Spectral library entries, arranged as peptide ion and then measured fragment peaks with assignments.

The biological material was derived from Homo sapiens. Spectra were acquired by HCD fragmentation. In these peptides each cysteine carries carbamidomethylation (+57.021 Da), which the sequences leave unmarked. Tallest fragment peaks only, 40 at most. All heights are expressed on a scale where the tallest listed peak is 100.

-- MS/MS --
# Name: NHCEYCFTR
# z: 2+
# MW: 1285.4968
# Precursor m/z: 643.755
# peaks
110.072 64% = imm. H
120.081 10% = imm. F
129.103 29%
136.076 12% = imm. Y
147.113 13%
155.093 4%
175.119 25% = y1
186.124 4%
187.144 5%
195.088 4%
207.087 9%
224.114 13% = a2
233.128 30%
235.083 58% = b2-17
235.107 4%
252.109 77% = b2
261.123 7%
276.166 4% = y2
390.166 8%
391.234 10%
395.113 4% = b3-17
412.140 4% = b3
423.235 4% = y3
441.763 5%
583.263 14% = y4
586.734 36% = y8^2
591.720 14%
617.721 5%
618.224 16%
626.227 5%
626.729 28%
635.242 38% = precursor-17^2
746.329 27% = y5
828.452 8%
875.371 42% = y6
896.456 14%
984.559 8%
1025.482 9%
1035.403 100% = y7
1045.383 4%
P(correct): 0.99

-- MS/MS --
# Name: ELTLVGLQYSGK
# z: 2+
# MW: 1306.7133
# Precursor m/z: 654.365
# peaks
101.071 5% = imm. Q
117.102 6%
120.081 23%
129.102 18% = y1-18
130.085 4% = y1-17
133.085 5%
136.075 8% = imm. Y
141.066 5%
147.112 9% = y1
166.198 5%
187.143 20%
197.128 21%
201.123 5%
215.138 61% = a2
225.122 23% = b2-18
228.134 9%
230.117 4%
237.151 5%
243.132 27% = b2
291.165 7% = y3
299.170 6% = internal-GLQ
308.156 5%
326.171 37% = b3-18
344.182 8% = b3
411.256 8%
421.243 7%
429.229 6%
439.252 20% = b4-18
454.229 21% = y4
459.235 8%
565.261 6% = y5-17
582.285 7% = y5
585.278 6%
741.856 6%
752.391 100% = y7
851.458 55% = y8
852.444 20%
964.548 10% = y9
1065.578 26%
P(correct): 0.99

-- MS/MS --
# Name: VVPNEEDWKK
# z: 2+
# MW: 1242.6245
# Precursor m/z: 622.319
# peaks
86.097 15%
101.071 6%
110.072 13%
129.102 21% = y1-18
130.086 8% = y1-17
136.076 7%
147.113 18% = y1
149.024 3%
159.091 5% = imm. W
171.149 47% = a2
175.118 6%
181.061 2%
199.144 19% = b2
201.124 2%
212.103 12% = internal-PN
216.097 6%
226.119 6%
251.150 2%
275.206 3% = y2
341.144 7% = internal-PNE
443.251 2%
461.283 10% = y3
470.187 2% = internal-PNEE
514.245 6% = y8-18^2
514.740 10% = y8-17^2
523.251 100% = y8^2
570.784 9%
585.217 10% = internal-PNEED
600.295 2%
628.344 5%
656.830 3%
705.357 5% = y5
743.301 2%
771.290 5% = internal-PNEEDW
834.403 10% = y6
885.484 7%
899.384 6%
948.445 14% = y7
959.414 6%
1045.495 45% = y8
P(correct): 0.99

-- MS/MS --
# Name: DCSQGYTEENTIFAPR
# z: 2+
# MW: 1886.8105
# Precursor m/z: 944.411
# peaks
133.061 15%
136.076 12% = imm. Y
175.119 10% = y1
216.098 9% = internal-SQ
254.076 9%
272.088 16%
272.171 45% = y2
276.064 35% = b2
320.136 18%
338.147 12%
343.208 47% = y3
345.100 10%
433.218 15%
490.277 43% = y4
548.176 14% = b5
557.221 10%
571.217 12%
603.357 15% = y5
656.290 9%
702.328 26%
704.417 11%
741.376 33%
769.372 47%
818.448 24% = y7
891.446 44%
891.945 53%
947.493 36% = y8
1013.514 67%
1076.537 39% = y9
1080.571 10%
1177.584 100% = y10
1272.654 23%
1340.647 33% = y11
1397.668 92% = y12
1399.646 11%
1423.678 13%
1428.718 10%
1429.732 11%
1435.711 15%
1612.753 17% = y14
P(correct): 0.99

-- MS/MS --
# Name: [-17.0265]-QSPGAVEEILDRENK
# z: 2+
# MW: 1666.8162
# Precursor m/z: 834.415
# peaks
129.102 16% = y1-18
147.113 17% = y1
185.165 24%
213.159 17%
226.119 21% = internal-PGA
261.156 20% = y2
297.192 21%
298.140 18%
316.149 12%
325.186 17% = internal-PGAV
343.197 15%
353.145 91% = b4
396.188 31% = a5
424.182 88% = b5
454.230 28% = internal-PGAVE
495.257 15% = a6
523.250 30% = b6
546.299 42% = y4
573.290 14% = y9^2
583.273 23% = internal-PGAVEE
622.827 16% = y10^2
635.279 15%
661.323 27% = y5
726.870 16% = y13-17^2
734.347 34%
735.382 79% = y13^2
774.410 48% = y6
781.915 17%
825.409 17% = precursor-18^2
825.908 20% = precursor-17^2
887.494 32% = y7
916.429 16%
999.491 16%
1016.539 43% = y8
1127.567 21% = y9-18
1132.502 17%
1145.578 100% = y9
1227.620 15% = y10-17
1244.642 45% = y10
1522.720 13%
P(correct): 0.99